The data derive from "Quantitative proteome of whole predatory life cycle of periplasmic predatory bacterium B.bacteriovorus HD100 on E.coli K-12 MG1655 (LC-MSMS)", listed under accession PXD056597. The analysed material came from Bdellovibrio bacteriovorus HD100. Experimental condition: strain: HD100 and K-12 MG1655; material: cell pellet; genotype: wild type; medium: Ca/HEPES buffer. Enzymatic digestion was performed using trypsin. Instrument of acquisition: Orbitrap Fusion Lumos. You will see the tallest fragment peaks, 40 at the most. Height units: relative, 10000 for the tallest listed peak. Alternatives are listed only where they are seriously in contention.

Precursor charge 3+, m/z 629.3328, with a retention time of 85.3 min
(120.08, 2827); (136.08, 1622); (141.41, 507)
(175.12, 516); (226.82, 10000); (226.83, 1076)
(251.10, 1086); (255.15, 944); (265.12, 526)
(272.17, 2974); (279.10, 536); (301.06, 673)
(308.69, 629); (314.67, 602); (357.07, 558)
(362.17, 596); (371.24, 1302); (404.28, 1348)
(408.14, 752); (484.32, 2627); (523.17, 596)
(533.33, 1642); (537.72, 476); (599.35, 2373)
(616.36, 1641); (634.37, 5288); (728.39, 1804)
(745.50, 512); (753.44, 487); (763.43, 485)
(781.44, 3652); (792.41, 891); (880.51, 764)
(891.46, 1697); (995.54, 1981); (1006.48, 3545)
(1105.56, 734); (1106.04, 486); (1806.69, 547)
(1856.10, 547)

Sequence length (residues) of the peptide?
A total of 13 residues.

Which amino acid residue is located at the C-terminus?
It is arginine (R).

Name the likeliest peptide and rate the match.
[TMTpro]-VETFVDYEDLVPR
Match confidence: very high, 99%

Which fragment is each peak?
b3 = 634.37 | b4 = 781.44 | y8 = 1006.48 | y2 = 272.17 | F immonium = 120.08 | y4 = 484.32 | y5 = 599.35 | b6 = 995.54 | y6 = 728.39 | y7 = 891.46 | b2 = 533.33 | b3-H2O = 616.36 | Y immonium = 136.08 | b1 = 404.28 | y3 = 371.24 | int(DY-CO) = 251.10 | y2-NH3 = 255.15 | b5 = 880.51 | int(DYE) = 408.14 | y9 = 1105.56 | int(FVD) = 362.17 | int(DYED) = 523.17 | int(DY) = 279.10 | y1 = 175.12 | a4 = 753.44 | b4-H2O = 763.43

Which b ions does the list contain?
b1, b2, b3, b4, b5 and b6.